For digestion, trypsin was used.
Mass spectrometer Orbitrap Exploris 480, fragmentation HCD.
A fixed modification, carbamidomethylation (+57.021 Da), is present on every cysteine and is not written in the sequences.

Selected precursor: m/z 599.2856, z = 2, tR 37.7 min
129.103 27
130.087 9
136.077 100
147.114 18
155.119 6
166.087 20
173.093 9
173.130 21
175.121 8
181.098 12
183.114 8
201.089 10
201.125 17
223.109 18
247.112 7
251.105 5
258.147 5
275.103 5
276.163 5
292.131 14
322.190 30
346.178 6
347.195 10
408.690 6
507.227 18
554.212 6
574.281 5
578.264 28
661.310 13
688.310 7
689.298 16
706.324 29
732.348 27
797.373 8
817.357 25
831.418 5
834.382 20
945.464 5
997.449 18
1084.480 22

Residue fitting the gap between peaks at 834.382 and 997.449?
Gap: 163.067 | Match: tyrosine (Y) | Residue mass: 163.063

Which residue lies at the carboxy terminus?
Lysine [K].

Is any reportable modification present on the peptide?
No.

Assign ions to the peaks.
- y1, 147.114
- y3, 347.195
- y4, 507.227
- y5, 578.264
- y6, 706.324
- y7, 834.382
- y8, 997.449
- y9, 1084.480
- b2, 201.125
- y1-H2O, 129.103
- y1-NH3, 130.087
- y2-H2O, 258.147
- y6-H2O, 688.310
- y6-NH3, 689.298
- y7-NH3, 817.357
- y7-H2O²⁺, 408.690
- b2-H2O, 183.114
- b3-H2O, 346.178
- a2, 173.130
- internal AE-CO, 173.093
- internal AE, 201.089
- internal SY-CO, 223.109
- internal SY, 251.105
- internal YQ, 292.131
- imm(Y), 136.077

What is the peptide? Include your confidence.
LSYQQACAEK
Estimated confidence: almost certain, 99%
Likely co-fragmented peptide: VM[+15.9949]KQYGQNVASHDFR/3 at m/z 599.29, with y1 175.121, b2 247.112, y2 322.190, y4 574.281, y5 661.310, y6 732.348, y7 831.418, y8 945.464